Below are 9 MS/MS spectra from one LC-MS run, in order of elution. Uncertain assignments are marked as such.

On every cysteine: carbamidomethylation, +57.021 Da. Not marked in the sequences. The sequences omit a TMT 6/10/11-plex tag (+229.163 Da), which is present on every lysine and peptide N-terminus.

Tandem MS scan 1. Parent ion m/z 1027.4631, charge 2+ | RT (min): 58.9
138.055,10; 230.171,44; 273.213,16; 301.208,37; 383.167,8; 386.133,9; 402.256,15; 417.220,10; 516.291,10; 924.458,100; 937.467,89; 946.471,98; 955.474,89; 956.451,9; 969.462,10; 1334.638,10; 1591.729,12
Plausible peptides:
* ATSSSSSSSGVGM[+15.9949]S[+79.9663]VGQGR (15%)
* ATS[+79.9663]SSSSSSGVGM[+15.9949]SVGQGR (15%)
* ATSS[+79.9663]SSSSSGVGM[+15.9949]SVGQGR (15%)
* ATSSS[+79.9663]SSSSGVGM[+15.9949]SVGQGR (10%)
Positional isomers that this scan does not fully resolve.
Explained peaks, taking the likeliest candidate: intact tag (230.171); a1 (273.213); b1 (301.208); b2 (402.256); y4 (417.220); y5 (516.291); b8 (924.458)

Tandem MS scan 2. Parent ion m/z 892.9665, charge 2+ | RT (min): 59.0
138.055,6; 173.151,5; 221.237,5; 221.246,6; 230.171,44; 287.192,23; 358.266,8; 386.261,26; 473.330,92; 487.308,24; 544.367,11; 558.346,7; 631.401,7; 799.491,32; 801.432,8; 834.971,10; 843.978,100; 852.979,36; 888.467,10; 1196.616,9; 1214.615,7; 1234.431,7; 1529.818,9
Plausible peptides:
* GVTASSSS[+79.9663]PASAPK (45%)
* GVTAS[+79.9663]SSSPASAPK (20%)
* GVTASS[+79.9663]SSPASAPK (15%)
* GVTASSS[+79.9663]SPASAPK (15%)
Positional isomers that this scan does not fully resolve.
Protein: Neural cell adhesion molecule 1 (Ncam1, P13595)
Explained peaks, taking the likeliest candidate: intact tag (230.171); b1 (287.192); a2 (358.266); b2 (386.261); y2 (473.330); b3 (487.308); y3 (544.367); b4 (558.346); y4 (631.401); y6 (799.491); b7-H2O (801.432); prec-H3PO4(2+) (843.978); b8-H3PO4 (888.467); b12-H3PO4 (1214.615)

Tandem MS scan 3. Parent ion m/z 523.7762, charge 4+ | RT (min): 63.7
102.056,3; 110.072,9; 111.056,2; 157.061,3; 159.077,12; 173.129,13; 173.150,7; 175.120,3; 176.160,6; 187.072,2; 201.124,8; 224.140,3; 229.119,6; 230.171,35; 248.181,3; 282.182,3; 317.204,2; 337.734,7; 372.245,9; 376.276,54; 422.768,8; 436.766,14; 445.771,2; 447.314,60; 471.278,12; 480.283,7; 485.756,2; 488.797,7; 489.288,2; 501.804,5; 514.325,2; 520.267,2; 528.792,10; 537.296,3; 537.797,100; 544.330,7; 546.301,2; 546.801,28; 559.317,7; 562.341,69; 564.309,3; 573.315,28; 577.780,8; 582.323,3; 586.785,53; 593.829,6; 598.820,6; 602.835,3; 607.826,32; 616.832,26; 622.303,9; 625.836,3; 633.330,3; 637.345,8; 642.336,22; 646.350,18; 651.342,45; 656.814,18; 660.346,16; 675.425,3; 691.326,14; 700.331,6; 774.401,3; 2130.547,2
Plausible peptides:
* SKS[+79.9663]ESDASSLDAK (98%)
Mass error: +2.5 ppm
Share of listed intensity explained: 66%
Bond coverage: 9 of 12
Protein: Ankyrin-2 (Ank2, Q8C8R3)
Residues whose order the peaks leave open: S3-E4, S5-D6
Explained peaks: E immonium (102.056); internal-AS (159.077); internal-SL-CO (173.129); internal-DA (187.072); internal-SL (201.124); internal-LD (229.119); intact tag (230.171); b1 (317.204); b2(2+) (337.734); b3-H3PO4(2+) (372.245); y1 (376.276); b4-H3PO4(2+) (436.766); y2 (447.314); b5-H3PO4(2+) (480.283); b4(2+) (485.756); b5-H2O(2+) (520.267); b6-H3PO4(2+) (537.797); y3-H2O (544.330); y3 (562.341); b7-H3PO4(2+) (573.315); b6-H2O(2+) (577.780); b6(2+) (586.785); b8-H3PO4(2+) (616.832); b7(2+) (622.303); b8-H2O(2+) (656.814); b9-H3PO4(2+) (660.346); y4 (675.425); b9-H2O(2+) (700.331); b11-H3PO4(2+) (774.401)

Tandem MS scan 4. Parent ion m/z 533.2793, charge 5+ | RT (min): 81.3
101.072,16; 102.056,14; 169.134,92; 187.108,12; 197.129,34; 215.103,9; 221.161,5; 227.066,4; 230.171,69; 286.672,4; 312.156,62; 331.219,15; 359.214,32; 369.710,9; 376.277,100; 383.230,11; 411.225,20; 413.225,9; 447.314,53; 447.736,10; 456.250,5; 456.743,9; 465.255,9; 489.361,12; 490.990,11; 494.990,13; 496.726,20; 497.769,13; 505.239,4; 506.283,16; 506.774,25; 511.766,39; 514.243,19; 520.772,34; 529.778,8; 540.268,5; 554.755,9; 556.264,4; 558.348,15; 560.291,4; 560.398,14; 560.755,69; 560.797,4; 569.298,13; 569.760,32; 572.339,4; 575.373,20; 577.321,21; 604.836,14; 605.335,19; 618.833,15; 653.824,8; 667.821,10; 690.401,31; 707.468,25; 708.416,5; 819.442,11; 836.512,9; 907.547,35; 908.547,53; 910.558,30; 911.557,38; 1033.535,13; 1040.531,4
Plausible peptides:
* GREPS[+79.9663]SSQPVVPVDVEDQAK (90%)
* GREPSS[+79.9663]SQPVVPVDVEDQAK (10%)
Positional isomers that this scan does not fully resolve.
Mass error: +6.9 ppm
Share of listed intensity explained: 49%
Bond coverage: 9 of 19
Protein: Pre-B-cell leukemia transcription factor-interacting protein 1 (Pbxip1, Q3TVI8)
Residues whose order the peaks leave open: G1-E3, P4-Q8, P9-V10, V11-V13, D14-V15
Explained peaks, taking the likeliest candidate: Q immonium (101.072); E immonium (102.056); intact tag (230.171); b3(2+) (286.672); internal-PVD (312.156); b5-H3PO4(2+) (369.710); y1 (376.277); internal-VPVD (411.225); b6-H3PO4(2+) (413.225); y2 (447.314); b7-H3PO4(2+) (456.743); b7-H2O(2+) (496.726); b8-H3PO4(2+) (520.772); internal-PVDVE (540.268); y3-NH3 (558.348); b8-H2O(2+) (560.755); b9-H3PO4(2+) (569.298); b8(2+) (569.760); b3 (572.339); y3 (575.373); b10-H3PO4(2+) (618.833); b10(2+) (667.821); y4 (690.401); y5 (819.442); y7 (1033.535); b8-H3PO4 (1040.531)

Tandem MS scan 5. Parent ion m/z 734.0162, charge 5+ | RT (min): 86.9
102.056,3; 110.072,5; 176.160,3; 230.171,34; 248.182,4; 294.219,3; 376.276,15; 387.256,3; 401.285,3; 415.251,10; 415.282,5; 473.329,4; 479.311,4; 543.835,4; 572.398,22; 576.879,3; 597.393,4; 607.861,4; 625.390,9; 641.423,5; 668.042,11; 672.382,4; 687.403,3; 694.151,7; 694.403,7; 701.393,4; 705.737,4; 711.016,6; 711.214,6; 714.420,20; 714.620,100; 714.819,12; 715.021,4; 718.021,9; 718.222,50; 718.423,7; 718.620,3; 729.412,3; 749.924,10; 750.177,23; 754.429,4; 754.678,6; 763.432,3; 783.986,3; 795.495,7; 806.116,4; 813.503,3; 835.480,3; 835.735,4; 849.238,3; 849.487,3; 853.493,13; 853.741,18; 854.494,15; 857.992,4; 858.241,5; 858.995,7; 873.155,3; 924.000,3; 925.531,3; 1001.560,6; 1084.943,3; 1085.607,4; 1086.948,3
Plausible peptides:
* KLEQEQEGEKDIATEKPGS[+79.9663]PVK (98%)
Mass error: +3.9 ppm
Share of listed intensity explained: 29%
Bond coverage: 12 of 21
Protein: Beta-adducin (Add2, Q9QYB8)
Residues whose order the peaks leave open: L2-E3, G8-D11, T14-E15, K16-S19, P20-V21
Explained peaks: E immonium (102.056); intact tag (230.171); b1(2+) (294.219); y1 (376.276); b3(2+) (415.282); b4(2+) (479.311); b5(2+) (543.835); y3 (572.398); y7-H3PO4(2+) (576.879); b6(2+) (607.861); y4-H3PO4 (641.423); b11(3+) (668.042); b7(2+) (672.382); b12(3+) (705.737); prec-H3PO4(5+) (714.420); b13(3+) (729.412); y11-H3PO4(2+) (783.986); y6-H3PO4 (795.495); b15(3+) (806.116); b11(2+) (1001.560)

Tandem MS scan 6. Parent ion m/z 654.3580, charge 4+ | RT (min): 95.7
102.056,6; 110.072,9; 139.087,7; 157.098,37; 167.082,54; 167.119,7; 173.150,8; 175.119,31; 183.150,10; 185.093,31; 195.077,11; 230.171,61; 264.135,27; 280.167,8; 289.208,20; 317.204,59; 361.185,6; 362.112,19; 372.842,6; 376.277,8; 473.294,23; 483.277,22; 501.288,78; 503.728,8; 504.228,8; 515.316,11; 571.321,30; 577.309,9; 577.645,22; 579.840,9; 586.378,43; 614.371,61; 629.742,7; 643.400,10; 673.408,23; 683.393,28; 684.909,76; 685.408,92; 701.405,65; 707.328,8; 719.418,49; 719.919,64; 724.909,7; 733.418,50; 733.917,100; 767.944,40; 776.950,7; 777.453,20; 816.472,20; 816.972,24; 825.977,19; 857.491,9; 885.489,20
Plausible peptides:
* SPSLSPSPPS[+79.9663]PIEKTPLGER (98%)
Mass error: +8.0 ppm
Share of listed intensity explained: 75%
Bond coverage: 11 of 19
Protein: Microtubule-associated protein 1B (Map1b, P14873)
Residues whose order the peaks leave open: P2-S3, P6-S7, P8-S10, P11-I12, K14-T15, P16-L17, G18-E19
Explained peaks: E immonium (102.056); internal-PS-CO (157.098); internal-PS-H2O (167.082); y1 (175.119); internal-PS (185.093); intact tag (230.171); a1 (289.208); b1 (317.204); y3 (361.185); internal-PPS[+79.9663] (362.112); a3 (473.294); b3-H2O (483.277); b3 (501.288); y7(2+) (515.316); y5 (571.321); y13(3+) (577.309); y8(2+) (579.840); a4 (586.378); b4 (614.371); a5 (673.408); b5-H2O (683.393); y10(2+) (684.909); internal-EKTP (685.408); b5 (701.405); y11-H3PO4(2+) (719.418); y11-H3PO4(2+)+i (719.919); y12-H3PO4(2+) (767.944); y13-H3PO4(2+) (816.472); y13-H3PO4(2+)+i (816.972); a7 (857.491); b7 (885.489)

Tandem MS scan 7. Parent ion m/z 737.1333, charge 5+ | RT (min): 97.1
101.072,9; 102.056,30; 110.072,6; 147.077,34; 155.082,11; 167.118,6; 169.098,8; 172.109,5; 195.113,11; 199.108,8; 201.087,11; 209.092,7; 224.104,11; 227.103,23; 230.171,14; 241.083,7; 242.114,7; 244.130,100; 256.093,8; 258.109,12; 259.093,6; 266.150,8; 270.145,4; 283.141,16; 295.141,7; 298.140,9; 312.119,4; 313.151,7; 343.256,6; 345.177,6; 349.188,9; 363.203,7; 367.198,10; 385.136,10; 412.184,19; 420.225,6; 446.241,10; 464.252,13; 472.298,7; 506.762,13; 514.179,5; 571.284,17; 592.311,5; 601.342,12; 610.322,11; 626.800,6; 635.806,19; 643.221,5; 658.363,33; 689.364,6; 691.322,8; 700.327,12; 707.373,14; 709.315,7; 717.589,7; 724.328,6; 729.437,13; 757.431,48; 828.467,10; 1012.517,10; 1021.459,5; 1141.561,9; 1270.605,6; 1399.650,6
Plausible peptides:
* LEEGVAS[+79.9663]DEEEAEGAEPGSAPGQEPEAPPPATPQ (90%)
Mass error: +5.6 ppm
Share of listed intensity explained: 77%
Bond coverage: 11 of 33
Protein: Myosin-14 (Myh14, Q6URW6)
Residues whose order the peaks leave open: S7-A27, P29-A31
Explained peaks: Q immonium (101.072); E immonium (102.056); y1 (147.077); internal-PG (155.082); internal-PP-CO (167.118); internal-AP (169.098); internal-PP (195.113); internal-TP (199.108); internal-EA (201.087); internal-PGS-H2O (224.104); y2-NH3 (227.103); intact tag (230.171); internal-EE-H2O (241.083); internal-PGS (242.114); y2 (244.130); internal-QE (258.109); internal-EE (259.093); internal-APP (266.150); internal-PAT (270.145); internal-PGQ (283.141); internal-AEP (298.140); internal-PGSA (313.151); b1 (343.256); y3 (345.177); internal-APPP (363.203); internal-PPAT (367.198); internal-PGQE (412.184); internal-PPPAT (464.252); b2 (472.298); y6-H2O (592.311); b3 (601.342); y6 (610.322); b4 (658.363); y7-H2O (689.364); y7 (707.373); a5 (729.437); b5 (757.431); b6 (828.467); b8-H3PO4 (1012.517); b9-H3PO4 (1141.561); b10-H3PO4 (1270.605); b11-H3PO4 (1399.650)

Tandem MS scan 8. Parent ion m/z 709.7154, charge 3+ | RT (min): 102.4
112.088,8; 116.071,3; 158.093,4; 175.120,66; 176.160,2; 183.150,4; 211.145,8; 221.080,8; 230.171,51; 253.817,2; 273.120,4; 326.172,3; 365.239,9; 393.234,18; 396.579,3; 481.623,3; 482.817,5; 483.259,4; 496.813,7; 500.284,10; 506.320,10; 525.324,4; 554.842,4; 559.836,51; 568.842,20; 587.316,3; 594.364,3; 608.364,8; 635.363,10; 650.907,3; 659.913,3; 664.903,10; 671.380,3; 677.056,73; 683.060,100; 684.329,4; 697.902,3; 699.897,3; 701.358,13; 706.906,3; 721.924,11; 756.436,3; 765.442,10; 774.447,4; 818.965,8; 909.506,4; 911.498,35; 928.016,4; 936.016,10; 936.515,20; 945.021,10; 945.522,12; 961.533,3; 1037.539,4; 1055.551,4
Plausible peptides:
* YIEKGS[+79.9663]PLNSPLDR (99%)
Mass error: +3.1 ppm
Share of listed intensity explained: 66%
Bond coverage: 10 of 13
Protein: Protein phosphatase 1 regulatory subunit 29 (Elfn2, Q68FM6)
Residues whose order the peaks leave open: P7-L8, P11-D13
Explained peaks: R-NH3 immonium (112.088); y1-NH3 (158.093); y1 (175.120); internal-PL-CO (183.150); internal-PL (211.145); intact tag (230.171); y2-NH3 (273.120); internal-PLD (326.172); a1 (365.239); b1 (393.234); y4-NH3 (483.259); b4(2+) (496.813); y4 (500.284); b2 (506.320); b5(2+) (525.324); b6-H3PO4(2+) (559.836); y5 (587.316); b7-H3PO4(2+) (608.364); b3 (635.363); b8-H3PO4(2+) (664.903); prec-H3PO4(3+) (677.056); y6-NH3 (684.329); y11-H3PO4(2+) (697.902); y6 (701.358); b9-H3PO4(2+) (721.924); b10-H3PO4(2+) (765.442); y13-H3PO4(2+) (818.965); y8 (911.498); b13-H3PO4(2+) (928.016); y10-H3PO4 (1037.539)

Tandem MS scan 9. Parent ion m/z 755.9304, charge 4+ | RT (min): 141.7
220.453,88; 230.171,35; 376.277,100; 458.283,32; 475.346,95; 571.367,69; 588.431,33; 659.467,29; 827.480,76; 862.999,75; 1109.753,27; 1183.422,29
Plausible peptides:
* EVLQQLETQKS[+79.9663]PEELAALVK (75%)
* EVLQQLET[+79.9663]QKSPEELAALVK (15%)
Positional isomers that this scan does not fully resolve.
Protein: Geranylgeranyl transferase type-2 subunit alpha (Rabggta, Q9JHK4)
Explained peaks, taking the likeliest candidate: intact tag (230.171); y1 (376.277); b2 (458.283); y2 (475.346); b3 (571.367); y3 (588.431); y4 (659.467); b5 (827.480); b11-H3PO4(2+) (862.999)

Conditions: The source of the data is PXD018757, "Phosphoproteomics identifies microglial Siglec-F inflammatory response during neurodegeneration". The biological material was derived from Mus musculus. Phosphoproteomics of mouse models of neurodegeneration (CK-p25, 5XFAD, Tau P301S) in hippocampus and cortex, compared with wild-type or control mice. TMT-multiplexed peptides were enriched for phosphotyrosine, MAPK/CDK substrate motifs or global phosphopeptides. Experimental condition: method: TMT labelled, phosphopeptide enrichment, LC-MS/MS. Digestion of the proteins employed trypsin. Fragmentation type: HCD.